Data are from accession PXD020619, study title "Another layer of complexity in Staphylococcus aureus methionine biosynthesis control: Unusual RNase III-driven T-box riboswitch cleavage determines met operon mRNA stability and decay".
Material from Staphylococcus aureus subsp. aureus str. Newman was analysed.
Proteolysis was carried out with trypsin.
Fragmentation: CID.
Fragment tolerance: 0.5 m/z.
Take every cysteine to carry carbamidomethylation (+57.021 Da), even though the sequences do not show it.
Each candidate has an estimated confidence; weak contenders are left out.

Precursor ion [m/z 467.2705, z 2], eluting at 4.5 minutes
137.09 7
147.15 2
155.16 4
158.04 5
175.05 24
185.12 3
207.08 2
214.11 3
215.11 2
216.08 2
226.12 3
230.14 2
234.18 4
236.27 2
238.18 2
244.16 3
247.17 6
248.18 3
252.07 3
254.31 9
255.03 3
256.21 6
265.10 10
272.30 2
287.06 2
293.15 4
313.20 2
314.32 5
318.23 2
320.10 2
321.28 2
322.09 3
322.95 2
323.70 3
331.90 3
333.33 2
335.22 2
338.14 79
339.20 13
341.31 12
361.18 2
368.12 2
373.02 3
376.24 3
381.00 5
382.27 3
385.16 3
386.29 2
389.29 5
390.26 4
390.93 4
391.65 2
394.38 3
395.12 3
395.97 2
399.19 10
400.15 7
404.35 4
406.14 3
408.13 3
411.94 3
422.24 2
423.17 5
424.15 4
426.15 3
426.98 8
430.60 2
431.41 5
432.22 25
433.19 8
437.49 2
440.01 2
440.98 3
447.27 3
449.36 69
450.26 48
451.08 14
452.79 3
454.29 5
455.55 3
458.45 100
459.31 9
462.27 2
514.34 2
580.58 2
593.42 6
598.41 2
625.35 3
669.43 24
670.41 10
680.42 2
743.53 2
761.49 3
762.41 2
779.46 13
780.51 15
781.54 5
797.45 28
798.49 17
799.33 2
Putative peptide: K(+8)QAQESVK(+8) (secure, 99%)
PTMs: a heavy SILAC label on K1 and a heavy SILAC label on K8 | Formula: C26[13C]12H68N8[15N]4O14 | Calculated monoisotopic mass: 932.5262 Da | Precursor mass error: +0.3 ppm | Share of listed intensity explained: 35% | Bond coverage: 6 of 7 | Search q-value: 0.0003 | Protein match: Small ribosomal subunit protein uS2 (rpsB, A6QGF6) | Location: 74-81 | Order taken from the database: Q4-E5
Identified fragments:
155.16: y1+
247.17: b2-H2O+
254.31: y2+
265.10: b2+
341.31: y3+
399.19: y7++
447.27: b4-NH3+
458.45: precursor-H2O++
593.42: b5+
598.41: y5+
669.43: y6+
670.41: y6+ M+1
680.42: b6+
761.49: b7-H2O+
779.46: b7+
780.51: y7-NH3+
781.54: y7-NH3+ M+1
797.45: y7+
798.49: y7+ M+1